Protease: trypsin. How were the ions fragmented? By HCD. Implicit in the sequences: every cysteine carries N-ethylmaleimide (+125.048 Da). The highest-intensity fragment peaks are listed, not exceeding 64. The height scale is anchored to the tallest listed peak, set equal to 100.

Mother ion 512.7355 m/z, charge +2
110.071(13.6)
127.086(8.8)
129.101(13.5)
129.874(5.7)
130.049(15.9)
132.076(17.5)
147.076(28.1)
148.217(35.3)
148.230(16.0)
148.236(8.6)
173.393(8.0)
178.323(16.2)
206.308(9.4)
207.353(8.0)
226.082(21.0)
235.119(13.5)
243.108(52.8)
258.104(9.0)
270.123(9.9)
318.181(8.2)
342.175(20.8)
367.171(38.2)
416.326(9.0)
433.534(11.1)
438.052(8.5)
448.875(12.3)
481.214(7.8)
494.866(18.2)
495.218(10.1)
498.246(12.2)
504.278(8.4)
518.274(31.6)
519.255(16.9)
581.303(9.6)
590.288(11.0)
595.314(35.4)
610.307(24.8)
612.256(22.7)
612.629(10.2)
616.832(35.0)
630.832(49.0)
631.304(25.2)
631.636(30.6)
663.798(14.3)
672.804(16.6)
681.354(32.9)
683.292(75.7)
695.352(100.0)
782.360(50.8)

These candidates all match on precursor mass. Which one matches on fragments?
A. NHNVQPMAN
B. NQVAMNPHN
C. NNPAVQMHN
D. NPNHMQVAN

B, i.e. NQVAMNPHN. For the b and y ions, the match counts are 0 for A, 7 for B, 1 for C and 0 for D.

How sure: secure, 99%
What each peak is:
110.071,imm. H
226.082,b2-17
243.108,b2
342.175,b3
367.171,y3
481.214,y4
612.256,y5
683.292,y6
782.360,y7